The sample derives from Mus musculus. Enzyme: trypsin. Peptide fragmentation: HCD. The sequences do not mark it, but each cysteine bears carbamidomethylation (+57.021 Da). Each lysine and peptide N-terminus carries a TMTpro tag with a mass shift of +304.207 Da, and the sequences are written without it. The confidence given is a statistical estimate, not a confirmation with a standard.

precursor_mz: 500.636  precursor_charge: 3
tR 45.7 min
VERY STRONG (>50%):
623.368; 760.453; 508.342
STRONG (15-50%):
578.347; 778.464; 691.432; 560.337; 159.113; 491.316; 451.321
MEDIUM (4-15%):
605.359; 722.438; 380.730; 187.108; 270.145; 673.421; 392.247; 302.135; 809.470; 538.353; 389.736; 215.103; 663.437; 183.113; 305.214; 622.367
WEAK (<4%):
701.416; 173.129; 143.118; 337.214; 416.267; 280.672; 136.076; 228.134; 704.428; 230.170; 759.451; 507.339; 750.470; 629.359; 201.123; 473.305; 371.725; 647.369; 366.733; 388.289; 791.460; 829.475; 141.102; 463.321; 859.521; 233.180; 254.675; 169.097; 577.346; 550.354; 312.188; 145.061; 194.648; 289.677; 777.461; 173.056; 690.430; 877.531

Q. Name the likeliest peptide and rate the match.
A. SVSLSVDGK 0.99

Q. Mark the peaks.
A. int. DG-CO = 145.061, int. VS-CO = 159.113, int. VS-H2O = 169.097, int. DG = 173.056, int. SL-CO = 173.129, int. SL-H2O = 183.113, int. VS = 187.108, int. SL = 201.123, int. VD = 215.103, y2++ = 254.675, int. SVD = 302.135, cleaved tag = 305.214, y3++ = 312.188, b1+ = 392.247, y1+ = 451.321, a2+ = 463.321, b2-H2O+ = 473.305, b2+ = 491.316, y2+ = 508.342, a3+ = 550.354, b3-H2O+ = 560.337, b3+ = 578.347, y3-H2O+ = 605.359, y3+ = 623.368, a4+ = 663.437, b4-H2O+ = 673.421, b4+ = 691.432, y4-H2O+ = 704.428, y4+ = 722.438, a5+ = 750.470, b5-H2O+ = 760.453, b5+ = 778.464, y5-H2O+ = 791.460, y5+ = 809.470, b6-H2O+ = 859.521, b6+ = 877.531

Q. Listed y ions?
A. y1, y2, y3, y4 and y5.

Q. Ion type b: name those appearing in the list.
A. b1, b2, b3, b4, b5 and b6.